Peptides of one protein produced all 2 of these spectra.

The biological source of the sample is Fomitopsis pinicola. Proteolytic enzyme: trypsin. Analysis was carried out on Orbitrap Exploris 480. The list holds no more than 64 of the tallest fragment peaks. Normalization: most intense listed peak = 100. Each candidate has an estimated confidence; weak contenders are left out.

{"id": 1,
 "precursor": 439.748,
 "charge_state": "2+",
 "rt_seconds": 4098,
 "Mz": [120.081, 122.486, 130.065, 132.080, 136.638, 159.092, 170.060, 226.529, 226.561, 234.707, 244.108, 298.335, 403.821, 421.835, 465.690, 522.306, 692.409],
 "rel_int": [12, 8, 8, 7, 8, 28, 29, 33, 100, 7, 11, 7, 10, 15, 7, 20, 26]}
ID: WGLTFVR (0.98)
Peak identities:
ion	m/z
imm F	120.081
imm W	159.092
b2	244.108
y4	522.306
y6	692.409

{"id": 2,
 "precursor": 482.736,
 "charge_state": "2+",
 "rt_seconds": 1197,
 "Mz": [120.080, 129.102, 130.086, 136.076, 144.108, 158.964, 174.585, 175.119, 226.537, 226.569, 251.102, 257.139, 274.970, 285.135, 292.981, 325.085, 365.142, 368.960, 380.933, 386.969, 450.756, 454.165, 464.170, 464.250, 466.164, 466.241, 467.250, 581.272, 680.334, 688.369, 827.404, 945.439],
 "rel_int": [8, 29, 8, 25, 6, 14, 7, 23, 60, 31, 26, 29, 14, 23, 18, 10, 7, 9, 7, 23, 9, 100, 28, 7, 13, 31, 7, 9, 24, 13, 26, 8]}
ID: HFVDAYGR (0.99)
Peak identities:
ion	m/z
imm F	120.080
imm Y	136.076
y1	175.119
a2	257.139
b2	285.135
y4	466.241
y5	581.272
y6	680.334
y7	827.404

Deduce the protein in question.
Glycoside hydrolase family 5 C-terminal domain-containing protein (FOMPIDRAFT_151051, S8FUX8, Fomitopsis schrenkii).

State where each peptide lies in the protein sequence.
HFVDAYGR (66-73), WGLTFVR (126-132).

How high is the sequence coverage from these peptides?
Residue count: 15 covered of 787 total (2%).